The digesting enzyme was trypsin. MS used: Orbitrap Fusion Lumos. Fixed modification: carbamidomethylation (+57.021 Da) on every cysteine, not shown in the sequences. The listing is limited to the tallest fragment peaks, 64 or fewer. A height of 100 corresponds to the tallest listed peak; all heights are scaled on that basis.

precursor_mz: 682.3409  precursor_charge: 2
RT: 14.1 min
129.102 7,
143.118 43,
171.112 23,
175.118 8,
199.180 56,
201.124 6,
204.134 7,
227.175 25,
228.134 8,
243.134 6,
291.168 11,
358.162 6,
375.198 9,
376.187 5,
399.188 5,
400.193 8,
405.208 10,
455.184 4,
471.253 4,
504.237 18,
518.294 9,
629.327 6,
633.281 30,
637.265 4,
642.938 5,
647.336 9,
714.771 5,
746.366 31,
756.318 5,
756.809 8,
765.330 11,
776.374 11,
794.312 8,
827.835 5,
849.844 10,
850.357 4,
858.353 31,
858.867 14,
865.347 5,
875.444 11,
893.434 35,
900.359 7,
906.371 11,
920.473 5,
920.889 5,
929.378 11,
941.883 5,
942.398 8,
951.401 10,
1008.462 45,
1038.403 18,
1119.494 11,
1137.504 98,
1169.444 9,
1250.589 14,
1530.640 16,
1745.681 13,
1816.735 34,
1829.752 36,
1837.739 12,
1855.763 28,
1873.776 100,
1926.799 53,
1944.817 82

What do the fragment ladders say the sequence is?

In neutral form, the 2+ precursor at m/z 682.3409 has a mass of 1362.667 Da.

Stepping through the y ions from the C-terminus, beginning from water plus a proton (19.018):
y1 175.118: +156.100 = R
y3 375.198: +200.080 = a gap that may be A + E (this step gives no order)
y4 504.237: +129.039 = E
y5 633.281: +129.044 = E
y6 746.366: +113.085 = L/I
y7 893.434: +147.068 = F
y8 1008.462: +115.028 = D
y9 1137.504: +129.042 = E
y10 1250.589: +113.085 = L/I
The gap from the last y ion to the whole peptide (MH+) is 113.09, which corresponds to L/I

Putting the steps together: LLEDFLEE<200.080>R. This is not a full sequence. I and L are not distinguished.

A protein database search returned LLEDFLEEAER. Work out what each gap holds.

200.080 = AE (calculated 200.080)
Whole peptide: calculated 1362.667 Da, measured 1362.667.

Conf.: near certain, 99%
Annotation:
175.118	y1
375.198	y3
504.237	y4
633.281	y5
746.366	y6
893.434	y7
1008.462	y8
1137.504	y9
1250.589	y10
227.175	b2
1119.494	y9-H2O
199.180	a2
358.162	int(LED)
376.187	int(DFL)